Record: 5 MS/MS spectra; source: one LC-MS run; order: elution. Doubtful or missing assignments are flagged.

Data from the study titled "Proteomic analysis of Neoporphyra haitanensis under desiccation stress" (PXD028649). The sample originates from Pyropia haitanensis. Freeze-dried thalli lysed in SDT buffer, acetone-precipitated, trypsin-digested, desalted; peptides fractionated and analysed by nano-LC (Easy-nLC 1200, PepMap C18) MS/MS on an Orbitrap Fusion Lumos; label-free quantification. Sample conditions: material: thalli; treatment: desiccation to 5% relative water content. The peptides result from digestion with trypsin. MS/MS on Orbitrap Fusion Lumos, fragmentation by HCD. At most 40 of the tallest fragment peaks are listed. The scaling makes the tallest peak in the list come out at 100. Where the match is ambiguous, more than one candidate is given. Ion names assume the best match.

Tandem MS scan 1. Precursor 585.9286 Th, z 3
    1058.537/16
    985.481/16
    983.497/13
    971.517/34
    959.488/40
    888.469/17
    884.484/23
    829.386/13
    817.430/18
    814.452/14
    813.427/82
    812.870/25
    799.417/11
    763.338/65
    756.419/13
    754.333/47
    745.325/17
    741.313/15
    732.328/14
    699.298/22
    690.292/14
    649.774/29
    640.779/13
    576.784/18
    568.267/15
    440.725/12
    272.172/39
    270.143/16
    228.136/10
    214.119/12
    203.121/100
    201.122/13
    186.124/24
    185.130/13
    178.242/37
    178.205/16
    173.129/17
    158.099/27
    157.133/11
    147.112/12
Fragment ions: y1 = 147.11; y11^2 = 649.77; y12^2 = 699.30; y14^2 = 763.34; y15^2 = 812.87; y12-18^2 = 690.29; y14-18^2 = 754.33; a2 = 203.12; int(VGA) = 228.14
Putative peptide: MVGAVPVDGYQHTESK and a calcium ion in place of two protons (+37.947 Da), position not fixed by the fragments
Conf.: low, 40%
Runners-up: -

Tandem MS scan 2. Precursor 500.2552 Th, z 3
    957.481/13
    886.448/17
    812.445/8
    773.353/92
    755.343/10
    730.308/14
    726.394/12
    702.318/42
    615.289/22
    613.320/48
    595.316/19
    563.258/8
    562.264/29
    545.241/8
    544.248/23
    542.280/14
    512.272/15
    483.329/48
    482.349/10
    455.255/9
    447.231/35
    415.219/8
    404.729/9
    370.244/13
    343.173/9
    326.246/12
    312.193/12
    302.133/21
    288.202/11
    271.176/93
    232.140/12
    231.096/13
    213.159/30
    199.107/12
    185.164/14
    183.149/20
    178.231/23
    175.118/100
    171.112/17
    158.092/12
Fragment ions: y1 = 175.12; y2 = 232.14; y4 = 447.23; y5 = 544.25; y6 = 615.29; y7 = 702.32; y8 = 773.35; y9 = 886.45; y10 = 957.48; b2 = 199.11; b3 = 312.19; b5 = 542.28; b6 = 613.32; b7 = 726.39; y1-17 = 158.09; y3-17 = 343.17; y8-18 = 755.34; b6-18 = 595.32; a2 = 171.11; int(TE) = 231.10; int(TEA) = 302.13; int(ITEA) = 415.22; int(PITEA) = 512.27
Putative peptide: TPITEAIASAD[Dehydrated]SQGR
Conf.: moderate, 75%
Runners-up: TPITEAIAS[Dehydrated]ADSQGR - very low, 10%

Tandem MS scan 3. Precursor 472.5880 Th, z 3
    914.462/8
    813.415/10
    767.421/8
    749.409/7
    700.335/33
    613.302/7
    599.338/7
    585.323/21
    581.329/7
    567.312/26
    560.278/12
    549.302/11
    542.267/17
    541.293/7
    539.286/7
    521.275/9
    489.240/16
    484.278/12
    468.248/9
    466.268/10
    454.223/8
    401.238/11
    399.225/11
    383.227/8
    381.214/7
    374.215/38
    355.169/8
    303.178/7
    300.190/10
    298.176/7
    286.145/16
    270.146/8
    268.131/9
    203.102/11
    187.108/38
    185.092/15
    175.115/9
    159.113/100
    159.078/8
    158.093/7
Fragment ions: y3 = 303.18; y4 = 374.22; y5 = 489.24; y6 = 560.28; y8 = 700.34; y9 = 813.42; y10 = 914.46; b2 = 187.11; b3 = 300.19; b4 = 401.24; y1-17 = 158.09; y6-18 = 542.27; y7-18 = 613.30; b4-18 = 383.23; b5-18 = 484.28; b6-18 = 585.32; b8-18 = 767.42; a2 = 159.11; int(TT-18) = 185.09; int(TT) = 203.10
Putative peptide: SVITTTIS[Dehydrated]AADAAGR
Conf.: low, 60%
Runners-up: SVITTT[Dehydrated]ISAADAAGR - very low, 10%; SVITT[Dehydrated]TISAADAAGR - very low, 10%

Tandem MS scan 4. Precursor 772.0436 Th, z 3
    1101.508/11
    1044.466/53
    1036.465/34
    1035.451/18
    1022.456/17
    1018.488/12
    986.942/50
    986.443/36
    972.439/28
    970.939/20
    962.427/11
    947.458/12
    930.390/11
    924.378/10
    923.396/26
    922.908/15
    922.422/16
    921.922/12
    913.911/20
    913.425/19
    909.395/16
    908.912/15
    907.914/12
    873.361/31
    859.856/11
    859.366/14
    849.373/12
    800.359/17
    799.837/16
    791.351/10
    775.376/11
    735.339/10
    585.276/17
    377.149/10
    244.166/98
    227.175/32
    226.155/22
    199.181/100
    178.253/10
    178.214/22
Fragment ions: y2 = 244.17; y7 = 775.38; y9 = 947.46; y10 = 1018.49; y18^2 = 913.43; y19^2 = 970.94; y20^2 = 1044.47; b2 = 227.18; y2-18 = 226.16; y16-17^2 = 791.35; y19-17^2 = 962.43; y20-18^2 = 1035.45; a2 = 199.18
Putative peptide: IIFDNLEASGVVATASSEEVPK, carrying a calcium ion in place of two protons (+37.947 Da) at an undetermined site
Conf.: low, 40%
Runners-up: -

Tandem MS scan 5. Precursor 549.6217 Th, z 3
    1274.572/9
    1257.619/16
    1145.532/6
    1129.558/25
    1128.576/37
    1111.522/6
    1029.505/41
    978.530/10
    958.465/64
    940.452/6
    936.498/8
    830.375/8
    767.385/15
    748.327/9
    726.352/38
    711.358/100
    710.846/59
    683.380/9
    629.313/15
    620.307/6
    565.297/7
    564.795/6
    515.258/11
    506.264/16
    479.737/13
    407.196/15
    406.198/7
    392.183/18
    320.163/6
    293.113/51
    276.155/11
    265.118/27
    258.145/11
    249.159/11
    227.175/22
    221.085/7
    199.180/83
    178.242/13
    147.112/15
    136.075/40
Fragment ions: no assignments
Putative peptide: not identified